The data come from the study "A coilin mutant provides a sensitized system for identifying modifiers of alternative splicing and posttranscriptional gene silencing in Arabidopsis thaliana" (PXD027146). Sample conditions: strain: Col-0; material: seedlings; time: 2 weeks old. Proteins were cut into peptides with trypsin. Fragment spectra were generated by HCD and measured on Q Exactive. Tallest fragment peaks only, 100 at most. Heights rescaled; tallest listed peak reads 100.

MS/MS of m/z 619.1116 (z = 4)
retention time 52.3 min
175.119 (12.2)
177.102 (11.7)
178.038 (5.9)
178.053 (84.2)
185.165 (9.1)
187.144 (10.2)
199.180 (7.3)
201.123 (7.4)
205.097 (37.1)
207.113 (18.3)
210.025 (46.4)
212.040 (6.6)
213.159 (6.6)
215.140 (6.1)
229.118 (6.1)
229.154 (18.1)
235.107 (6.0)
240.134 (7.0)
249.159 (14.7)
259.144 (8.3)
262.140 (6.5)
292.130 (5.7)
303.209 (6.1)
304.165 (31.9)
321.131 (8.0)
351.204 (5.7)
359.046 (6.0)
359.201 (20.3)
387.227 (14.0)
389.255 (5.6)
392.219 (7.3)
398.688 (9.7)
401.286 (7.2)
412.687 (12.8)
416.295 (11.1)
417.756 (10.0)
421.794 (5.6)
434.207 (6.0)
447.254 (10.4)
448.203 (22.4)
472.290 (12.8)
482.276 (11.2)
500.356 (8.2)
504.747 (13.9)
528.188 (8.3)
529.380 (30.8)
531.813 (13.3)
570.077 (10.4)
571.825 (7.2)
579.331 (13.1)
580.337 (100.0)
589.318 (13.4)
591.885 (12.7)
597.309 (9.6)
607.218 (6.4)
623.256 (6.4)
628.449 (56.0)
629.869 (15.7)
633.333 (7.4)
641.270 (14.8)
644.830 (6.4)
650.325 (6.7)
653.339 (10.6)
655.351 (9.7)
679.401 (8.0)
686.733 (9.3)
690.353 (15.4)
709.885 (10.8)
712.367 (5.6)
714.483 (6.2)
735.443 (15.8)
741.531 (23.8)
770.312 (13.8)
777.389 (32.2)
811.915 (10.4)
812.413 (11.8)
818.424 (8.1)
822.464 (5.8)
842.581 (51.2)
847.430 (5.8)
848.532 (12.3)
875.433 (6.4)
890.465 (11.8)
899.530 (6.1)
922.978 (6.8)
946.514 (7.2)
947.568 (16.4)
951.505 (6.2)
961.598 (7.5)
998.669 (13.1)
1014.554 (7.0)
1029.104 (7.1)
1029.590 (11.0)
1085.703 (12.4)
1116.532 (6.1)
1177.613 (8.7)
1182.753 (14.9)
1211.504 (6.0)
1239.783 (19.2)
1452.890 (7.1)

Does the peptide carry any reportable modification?
None to report.

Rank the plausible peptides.
1) FGVIYGGAQKNVGPSGVTIVIIRK | confident, 99%

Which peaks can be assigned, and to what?
177.102 a2
205.097 b2
303.209 y2
304.165 b3
416.295 y3
421.794 y7^2
529.380 y4
591.885 y11^2
628.449 y5
741.531 y6
842.581 y7
875.433 b9-18
947.568 y19^2
998.669 y9
1029.104 y20^2
1085.703 y10
1182.753 y11
1239.783 y12
1452.890 y14

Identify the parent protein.
Phosphoserine aminotransferase 1, chloroplastic (PSAT1, Q96255), residues 256 to 279; it is shared, with other genes numbering 2.

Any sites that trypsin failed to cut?
No cut occurred after K10 and R23, so the count is 2.

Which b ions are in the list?
b2 and b3.